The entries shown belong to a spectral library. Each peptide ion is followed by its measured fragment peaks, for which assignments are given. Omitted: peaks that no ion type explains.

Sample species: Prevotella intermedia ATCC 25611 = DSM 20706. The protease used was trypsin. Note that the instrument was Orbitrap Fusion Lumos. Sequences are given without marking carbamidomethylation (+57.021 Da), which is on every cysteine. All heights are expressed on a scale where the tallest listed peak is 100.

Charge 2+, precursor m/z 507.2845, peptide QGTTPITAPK
84.044   11 "immonium Q-NH3"
84.080   52 "immonium K-NH3"
86.096   39 "immonium L/I"
101.071   10 "a1"
129.102   100 "y1-H2O"
130.086   23 "y1-NH3"
147.113   44 "y1"
168.077   8 "b2-H2O"
186.087   9 "b2"
226.155   13 "y2-H2O"
244.166   93 "y2"
313.698   20 "y6^2+"
416.251   19 "y4"
498.280   99 "parent-H2O^2+"
580.311   8 "b6-H2O"
626.388   56 "y6"
727.438   8 "y7"
742.409   7 "a8"
752.393   30 "b8-H2O"
753.378   19 "b8-NH3"
770.405   34 "b8"
828.483   8 "y8"
885.505   43 "y9"
P(correct): 0.99

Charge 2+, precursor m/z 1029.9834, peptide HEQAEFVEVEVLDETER
110.071   66 "immonium H"
120.081   4 "immonium F"
175.119   19 "y1"
201.087   5 "int. AE"
229.118   4 "int. VE"
239.114   36 "a2"
240.097   5 "int. EQ-H2O"
249.098   25 "b2-H2O"
258.108   4 "int. EQ"
267.109   100 "b2"
287.135   3 "y2-NH3"
311.135   9 "int. EQA-H2O"
329.146   8 "int. EQA"
377.157   71 "b3-H2O"
378.138   5 "b3-NH3"
395.167   27 "b3"
405.210   13 "y3"
438.209   4 "a4"
457.231   5 "int. VEVE"
466.205   30 "b4"
516.240   5 "y4-H2O"
534.252   60 "y4"
567.253   6 "a5"
577.238   7 "b5-H2O"
595.247   36 "b5"
649.279   13 "y5"
714.323   12 "a6"
724.309   3 "b6-H2O"
742.315   20 "b6"
762.361   14 "y6"
813.390   5 "a7"
841.385   18 "b7"
861.431   30 "y7"
970.428   19 "b8"
990.474   29 "y8"
1020.972   5 "parent-H2O^2+"
1021.475   9 "parent-NH3^2+"
1069.496   10 "b9"
1089.542   41 "y9"
1198.536   10 "b10"
1200.570   13 "y10-H2O"
1218.583   70 "y10"
1297.609   5 "b11"
1299.637   3 "y11-H2O"
1317.652   59 "y11"
1464.722   71 "y12"
1575.754   7 "y13-H2O"
1593.761   43 "y13"
1664.799   49 "y14"
1774.843   12 "y15-H2O"
1775.838   30 "y15-NH3"
1792.856   50 "y15"
1903.880   4 "y16-H2O"
1921.899   24 "y16"
P(correct): 0.99

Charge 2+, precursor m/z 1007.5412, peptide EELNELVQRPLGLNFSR
112.087   4 "immonium R-NH3"
120.080   4 "immonium F"
175.119   25 "y1"
228.134   7 "int. LN"
231.098   8 "a2"
241.082   6 "b2-H2O"
244.093   8 "int. NE"
259.092   21 "b2"
262.151   4 "y2"
354.166   5 "b3-H2O"
357.177   14 "int. ELN"
372.177   7 "b3"
392.193   5 "y3-NH3"
409.219   4 "y3"
468.210   7 "b4-H2O"
486.222   9 "b4"
506.236   5 "y4-NH3"
523.262   4 "y4"
597.252   11 "b5-H2O"
615.262   16 "b5"
693.368   8 "y6"
700.413   20 "y12^2+"
700.914   22 "y12^2+ isotope"
710.336   4 "b6-H2O"
711.325   4 "b6-NH3"
728.346   5 "b6"
764.934   5 "y13^2+"
813.446   4 "y14-NH3^2+"
878.498   23 "y15^2+"
878.999   36 "y15^2+ isotope"
886.484   7 "y8-NH3"
903.505   54 "y8"
943.017   12 "y16^2+"
943.519   20 "y16^2+ isotope"
998.535   51 "parent-H2O^2+"
999.035   100 "parent-NH3^2+"
1042.580   14 "y9-NH3"
1111.574   11 "b9"
1170.638   24 "y10-NH3"
1269.705   21 "y11-NH3"
1382.788   12 "y12-NH3"
1511.830   4 "y13-NH3"
1625.878   5 "y14-NH3"
1626.882   6 "y14-NH3 isotope"
1839.957   5 "b16"
1840.959   7 "b16 isotope"
P(correct): 0.99

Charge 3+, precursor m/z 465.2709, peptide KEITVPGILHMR
110.071   10 "immonium H"
155.081   17 "int. PG"
173.128   11 "int. TV-CO"
175.119   16 "y1"
187.144   6 "int. IT-CO"
197.128   19 "int. VP"
201.123   4 "int. TV"
215.139   18 "int. IT"
222.113   19 "y3^2+"
240.134   11 "b2-H2O"
241.118   5 "b2-NH3"
243.134   4 "int. EI"
251.150   6 "int. LH"
258.145   6 "b2"
268.166   10 "int. PGI"
269.107   3 "int. HM"
278.655   14 "y4^2+"
306.160   15 "y2"
326.171   12 "int. EIT-H2O"
335.198   5 "y5^2+"
344.182   5 "int. EIT"
354.202   3 "b3-NH3"
363.708   4 "y6^2+"
371.229   9 "b3"
381.250   3 "int. PGIL"
412.234   79 "y7^2+"
426.192   6 "y3-NH3"
443.219   54 "y3"
454.267   10 "b4-H2O"
472.278   12 "b4"
539.276   3 "y4-NH3"
543.351   5 "a5"
553.335   12 "b5-H2O"
556.303   61 "y4"
571.346   26 "b5"
669.388   14 "y5"
707.411   5 "b7-H2O"
708.399   4 "b7-NH3"
725.421   21 "b7"
726.410   51 "y6"
806.438   7 "y7-NH3"
823.461   100 "y7"
838.505   9 "b8"
922.529   5 "y8"
1023.575   8 "y9"
P(correct): 0.99